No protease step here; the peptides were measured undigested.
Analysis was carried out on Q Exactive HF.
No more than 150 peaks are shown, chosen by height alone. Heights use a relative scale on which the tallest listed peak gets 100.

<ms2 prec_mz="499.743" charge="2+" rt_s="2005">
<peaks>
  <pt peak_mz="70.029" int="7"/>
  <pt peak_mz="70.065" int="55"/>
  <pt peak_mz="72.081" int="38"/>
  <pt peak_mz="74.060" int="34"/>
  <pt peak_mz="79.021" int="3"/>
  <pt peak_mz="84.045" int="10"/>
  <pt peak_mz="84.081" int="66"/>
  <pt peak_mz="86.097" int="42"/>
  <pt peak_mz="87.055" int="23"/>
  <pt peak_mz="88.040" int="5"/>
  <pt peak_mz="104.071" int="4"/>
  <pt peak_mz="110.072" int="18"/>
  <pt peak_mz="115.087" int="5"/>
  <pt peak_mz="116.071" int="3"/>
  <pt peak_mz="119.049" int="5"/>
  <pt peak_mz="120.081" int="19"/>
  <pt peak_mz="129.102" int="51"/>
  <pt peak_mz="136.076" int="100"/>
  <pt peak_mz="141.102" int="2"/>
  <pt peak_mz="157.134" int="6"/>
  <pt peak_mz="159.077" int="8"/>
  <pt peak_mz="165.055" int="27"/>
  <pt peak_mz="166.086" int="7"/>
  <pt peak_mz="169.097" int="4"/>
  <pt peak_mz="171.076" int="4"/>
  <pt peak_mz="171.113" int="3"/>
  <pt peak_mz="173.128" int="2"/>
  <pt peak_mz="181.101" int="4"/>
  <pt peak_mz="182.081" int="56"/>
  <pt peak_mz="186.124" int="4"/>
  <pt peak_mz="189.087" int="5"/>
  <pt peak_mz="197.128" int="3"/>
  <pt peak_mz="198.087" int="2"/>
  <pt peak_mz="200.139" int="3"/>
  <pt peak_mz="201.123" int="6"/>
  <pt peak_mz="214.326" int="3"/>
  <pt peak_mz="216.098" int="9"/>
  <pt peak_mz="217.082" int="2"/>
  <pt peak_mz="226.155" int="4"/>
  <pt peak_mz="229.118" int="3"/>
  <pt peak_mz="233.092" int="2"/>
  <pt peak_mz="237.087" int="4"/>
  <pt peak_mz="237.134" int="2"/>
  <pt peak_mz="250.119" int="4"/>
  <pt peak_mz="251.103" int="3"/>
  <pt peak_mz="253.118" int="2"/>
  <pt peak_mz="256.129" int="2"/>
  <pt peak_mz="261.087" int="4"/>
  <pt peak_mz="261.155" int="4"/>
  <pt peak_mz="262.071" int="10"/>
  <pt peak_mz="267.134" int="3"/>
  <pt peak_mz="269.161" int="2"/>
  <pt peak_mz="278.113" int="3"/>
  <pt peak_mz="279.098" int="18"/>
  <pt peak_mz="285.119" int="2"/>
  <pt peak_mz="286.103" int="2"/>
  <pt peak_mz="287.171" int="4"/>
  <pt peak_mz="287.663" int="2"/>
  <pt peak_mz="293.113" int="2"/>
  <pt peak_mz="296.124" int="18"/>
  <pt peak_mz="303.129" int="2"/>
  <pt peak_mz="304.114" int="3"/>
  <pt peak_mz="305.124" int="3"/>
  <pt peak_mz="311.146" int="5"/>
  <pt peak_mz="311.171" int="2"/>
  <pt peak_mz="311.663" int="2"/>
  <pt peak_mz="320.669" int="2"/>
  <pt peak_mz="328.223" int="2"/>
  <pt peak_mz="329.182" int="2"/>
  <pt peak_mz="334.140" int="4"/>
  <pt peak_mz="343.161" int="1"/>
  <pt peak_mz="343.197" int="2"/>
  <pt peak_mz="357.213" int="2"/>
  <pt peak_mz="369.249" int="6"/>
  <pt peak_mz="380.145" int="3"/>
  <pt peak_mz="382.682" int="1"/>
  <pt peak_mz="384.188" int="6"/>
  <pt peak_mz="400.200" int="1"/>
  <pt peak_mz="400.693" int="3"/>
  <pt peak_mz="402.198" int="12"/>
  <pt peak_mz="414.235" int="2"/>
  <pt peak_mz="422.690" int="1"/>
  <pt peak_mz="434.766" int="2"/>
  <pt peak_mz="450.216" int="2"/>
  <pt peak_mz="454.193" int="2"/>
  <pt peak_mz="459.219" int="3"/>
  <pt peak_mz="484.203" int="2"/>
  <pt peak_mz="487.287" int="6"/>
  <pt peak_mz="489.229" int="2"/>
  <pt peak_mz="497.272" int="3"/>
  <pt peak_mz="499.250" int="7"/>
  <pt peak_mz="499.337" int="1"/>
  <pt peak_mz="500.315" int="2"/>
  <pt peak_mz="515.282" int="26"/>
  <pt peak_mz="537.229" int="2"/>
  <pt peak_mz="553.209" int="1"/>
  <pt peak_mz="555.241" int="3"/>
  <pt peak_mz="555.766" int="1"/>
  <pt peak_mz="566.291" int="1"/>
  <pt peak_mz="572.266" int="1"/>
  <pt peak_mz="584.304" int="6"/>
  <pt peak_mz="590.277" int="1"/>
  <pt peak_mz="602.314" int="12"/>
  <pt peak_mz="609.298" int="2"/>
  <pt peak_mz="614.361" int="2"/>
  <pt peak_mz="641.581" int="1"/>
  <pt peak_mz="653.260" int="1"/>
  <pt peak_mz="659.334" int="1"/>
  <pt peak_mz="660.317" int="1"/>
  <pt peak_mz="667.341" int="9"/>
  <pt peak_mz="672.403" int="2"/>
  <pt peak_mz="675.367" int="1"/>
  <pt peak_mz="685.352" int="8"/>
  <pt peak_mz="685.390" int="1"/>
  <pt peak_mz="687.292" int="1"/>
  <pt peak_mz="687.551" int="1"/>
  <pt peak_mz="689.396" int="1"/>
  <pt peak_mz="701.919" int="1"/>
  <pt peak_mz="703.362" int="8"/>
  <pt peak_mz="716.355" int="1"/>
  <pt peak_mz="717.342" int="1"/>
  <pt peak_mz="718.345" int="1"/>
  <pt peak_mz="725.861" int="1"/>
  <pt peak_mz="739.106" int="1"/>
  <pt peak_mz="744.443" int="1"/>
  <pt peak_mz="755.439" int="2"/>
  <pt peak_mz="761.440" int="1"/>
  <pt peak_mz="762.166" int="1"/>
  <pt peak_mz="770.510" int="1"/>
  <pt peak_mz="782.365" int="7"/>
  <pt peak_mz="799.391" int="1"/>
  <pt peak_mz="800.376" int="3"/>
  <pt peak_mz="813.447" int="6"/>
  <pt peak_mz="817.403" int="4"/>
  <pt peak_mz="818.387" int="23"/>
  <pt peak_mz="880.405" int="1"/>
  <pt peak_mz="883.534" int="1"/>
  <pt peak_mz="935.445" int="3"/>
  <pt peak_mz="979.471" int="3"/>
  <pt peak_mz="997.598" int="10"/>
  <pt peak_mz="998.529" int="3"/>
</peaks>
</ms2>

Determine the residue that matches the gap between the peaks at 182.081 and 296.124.
That is a gap of 114.043, so it matches asparagine (N) (residue mass 114.043).

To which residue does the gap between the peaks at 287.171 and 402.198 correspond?
Measured gap 115.027 versus residue mass 115.027: a match to aspartate (D).

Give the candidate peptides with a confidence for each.
TGKDISTNY, probability 0.99

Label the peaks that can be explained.
74.060 -> a1; 84.081 -> immonium K-NH3; 86.097 -> immonium L/I; 87.055 -> immonium N; 88.040 -> immonium D; 136.076 -> immonium Y; 159.077 -> b2; 182.081 -> y1; 269.161 -> b3-H2O; 278.113 -> y2-H2O; 279.098 -> y2-NH3; 285.119 -> int(STN-H2O); 287.171 -> b3; 296.124 -> y2; 303.129 -> int(STN); 357.213 -> int(KDI); 380.145 -> y3-NH3; 384.188 -> b4-H2O; 400.200 -> b8-H2O^2; 400.693 -> b8-NH3^2; 402.198 -> b4; 414.235 -> int(GKDI); 484.203 -> y4; 487.287 -> a5; 497.272 -> b5-H2O; 515.282 -> b5; 584.304 -> b6-H2O; 602.314 -> b6; 675.367 -> a7; 685.352 -> b7-H2O; 703.362 -> b7; 799.391 -> b8-H2O; 800.376 -> b8-NH3; 817.403 -> b8; 880.405 -> y8-NH3

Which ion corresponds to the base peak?
For m/z 136.076, the assignment is immonium Y: the immonium ion of tyrosine.